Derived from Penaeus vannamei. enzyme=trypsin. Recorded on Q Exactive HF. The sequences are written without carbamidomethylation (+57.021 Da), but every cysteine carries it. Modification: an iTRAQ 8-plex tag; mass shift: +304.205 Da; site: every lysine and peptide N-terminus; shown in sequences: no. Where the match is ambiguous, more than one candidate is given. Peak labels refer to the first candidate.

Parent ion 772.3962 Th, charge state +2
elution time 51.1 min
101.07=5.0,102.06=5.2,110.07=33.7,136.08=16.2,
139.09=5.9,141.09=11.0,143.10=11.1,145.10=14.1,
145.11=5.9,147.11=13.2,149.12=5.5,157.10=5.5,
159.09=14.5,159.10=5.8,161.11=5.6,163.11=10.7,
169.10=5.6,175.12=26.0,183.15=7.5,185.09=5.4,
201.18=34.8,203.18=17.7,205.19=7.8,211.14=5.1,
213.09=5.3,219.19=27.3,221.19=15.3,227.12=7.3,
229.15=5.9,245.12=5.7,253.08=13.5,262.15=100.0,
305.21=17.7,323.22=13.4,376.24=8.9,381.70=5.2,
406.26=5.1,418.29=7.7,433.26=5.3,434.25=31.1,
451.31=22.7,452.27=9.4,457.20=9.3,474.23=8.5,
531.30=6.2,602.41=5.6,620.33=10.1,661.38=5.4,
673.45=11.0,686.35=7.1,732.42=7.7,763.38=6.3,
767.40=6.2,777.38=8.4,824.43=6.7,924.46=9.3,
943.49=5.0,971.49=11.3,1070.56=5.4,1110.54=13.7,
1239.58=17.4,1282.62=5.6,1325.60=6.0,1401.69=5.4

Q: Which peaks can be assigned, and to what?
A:
- y1+, 175.12
- y2+, 262.15
- y4+, 474.23
- y7+, 777.38
- y8+, 924.46
- y9+, 1110.54
- b1+, 434.25
- b2+, 620.33
- b3+, 767.40
- b4+, 824.43
- b5+, 971.49
- b6+, 1070.56
- b8+, 1282.62
- y2-NH3+, 245.12
- y4-NH3+, 457.20
- a1+, 406.26
- a5+, 943.49
- parent-H2O++, 763.38
- Imm-E, 102.06
- Imm-W, 159.09

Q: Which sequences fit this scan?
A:
- EWFGFVPDSR 99%